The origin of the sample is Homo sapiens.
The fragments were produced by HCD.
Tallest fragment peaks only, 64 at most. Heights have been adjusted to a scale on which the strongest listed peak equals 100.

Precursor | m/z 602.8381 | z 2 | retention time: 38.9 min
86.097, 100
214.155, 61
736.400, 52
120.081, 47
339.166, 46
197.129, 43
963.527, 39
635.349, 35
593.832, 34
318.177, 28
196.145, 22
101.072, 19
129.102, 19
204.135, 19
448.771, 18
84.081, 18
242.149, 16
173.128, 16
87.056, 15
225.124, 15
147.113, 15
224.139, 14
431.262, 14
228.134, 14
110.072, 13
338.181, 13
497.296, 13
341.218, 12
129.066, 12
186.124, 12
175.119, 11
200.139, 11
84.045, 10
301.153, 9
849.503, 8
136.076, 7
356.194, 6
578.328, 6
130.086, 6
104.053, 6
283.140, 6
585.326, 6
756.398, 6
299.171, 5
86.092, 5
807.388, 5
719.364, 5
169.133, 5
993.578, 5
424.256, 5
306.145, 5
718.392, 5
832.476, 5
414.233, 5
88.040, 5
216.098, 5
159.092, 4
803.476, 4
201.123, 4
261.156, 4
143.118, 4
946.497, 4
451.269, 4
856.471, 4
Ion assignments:
86.097  immonium L/I
214.155  a2
736.400  y7
120.081  immonium F
339.166  b3-NH3
963.527  y9
635.349  y6
593.832  p-H2O^2
318.177  y3
101.072  a1
129.102  y1-H2O
204.135  y2
84.081  immonium K-NH3
242.149  b2
87.056  immonium N
225.124  b2-NH3
147.113  y1
224.139  b2-H2O
431.262  y4
228.134  int(IN)
338.181  b3-H2O
341.218  int(INL)
186.124  y2-H2O
200.139  int(IN-CO)
84.045  immonium Q-NH3
301.153  y3-NH3
356.194  b3
578.328  y5
130.086  y1-NH3
756.398  b7-H2O
306.145  int(TGF)
718.392  y7-H2O
414.233  y4-NH3
946.497  y9-NH3
451.269  b4-H2O
Peptide call: QINLTGFLNGK (secure)
Molecular formula: C54H89N15O16
Calculated monoisotopic mass: 1203.6612 Da
Cleavages seen: 9 of 10
Neutral mass: 1203.662 Da
Order not fixed by the main ion series: Q1-I2